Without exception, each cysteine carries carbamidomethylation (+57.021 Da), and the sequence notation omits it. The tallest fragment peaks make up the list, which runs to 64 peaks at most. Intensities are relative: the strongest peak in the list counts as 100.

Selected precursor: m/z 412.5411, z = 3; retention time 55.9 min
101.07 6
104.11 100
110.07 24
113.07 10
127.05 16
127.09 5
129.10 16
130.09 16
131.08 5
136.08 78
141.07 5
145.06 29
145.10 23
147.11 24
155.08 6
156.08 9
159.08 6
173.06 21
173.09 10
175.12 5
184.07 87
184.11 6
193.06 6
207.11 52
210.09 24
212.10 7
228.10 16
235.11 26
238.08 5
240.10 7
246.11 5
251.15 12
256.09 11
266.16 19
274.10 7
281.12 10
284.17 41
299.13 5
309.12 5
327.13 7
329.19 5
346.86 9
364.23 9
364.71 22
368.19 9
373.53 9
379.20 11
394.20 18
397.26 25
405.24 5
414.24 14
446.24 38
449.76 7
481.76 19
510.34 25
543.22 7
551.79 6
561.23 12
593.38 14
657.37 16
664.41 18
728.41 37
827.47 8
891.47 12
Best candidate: DGTAYAM[+15.9949]LLHK
Confidence: 0.99
Modified residues: oxidation on M7
Chemical formula: C54H86N14O17S
Precursor mass error: -0.1 ppm
Matched intensity: 65%
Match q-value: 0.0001
Peak assignments:
101.07 6 ?
104.11 100 ?
110.07 24 imm. H
113.07 10 ?
127.05 16 ?
127.09 5 ?
129.10 16 y1-H2O+
130.09 16 y1-NH3+
131.08 5 int GT-CO
136.08 78 imm. Y
141.07 5 int GT-H2O
145.06 29 a2+
145.10 23 int TA-CO
147.11 24 y1+
155.08 6 int TA-H2O
156.08 9 ?
159.08 6 int GT
173.06 21 b2+
173.09 10 int TA
175.12 5 ?
184.07 87 ?
184.11 6 ?
193.06 6 ?
207.11 52 int AY-CO
210.09 24 ?
212.10 7 ?
228.10 16 ?
235.11 26 int AY
238.08 5 ?
240.10 7 ?
246.11 5 a3+
251.15 12 int LH
256.09 11 b3-H2O+
266.16 19 y2-H2O+
274.10 7 b3+
281.12 10 ?
284.17 41 y2+
299.13 5 ?
309.12 5 ?
327.13 7 b4-H2O+
329.19 5 y5++
346.86 9 ?
364.23 9 int LLH
364.71 22 y6++
368.19 9 ?
373.53 9 ?
379.20 11 ?
394.20 18 ?
397.26 25 y3+
405.24 5 ?
414.24 14 y7-CH4SO++
446.24 38 y7++
449.76 7 y8-CH4SO++
481.76 19 y8++
510.34 25 y4+
543.22 7 ?
551.79 6 y10-H2O++
561.23 12 b6-H2O+
593.38 14 y5-CH4SO+
657.37 16 y5+
664.41 18 y6-CH4SO+
728.41 37 y6+
827.47 8 y7-CH4SO+
891.47 12 y7+

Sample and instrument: The sample material stems from Marchantia polymorpha. Recorded for this sample: run type: fraction series; material: thallus with rhizoids; pooled conditions: Tak-1, Tak-2, Mpfer-1, Mpmri-1; extract: strong cation exchange fractionation; fraction: SCX fraction 6. The protease used was trypsin. Instrument and fragmentation method: Q Exactive Plus, HCD.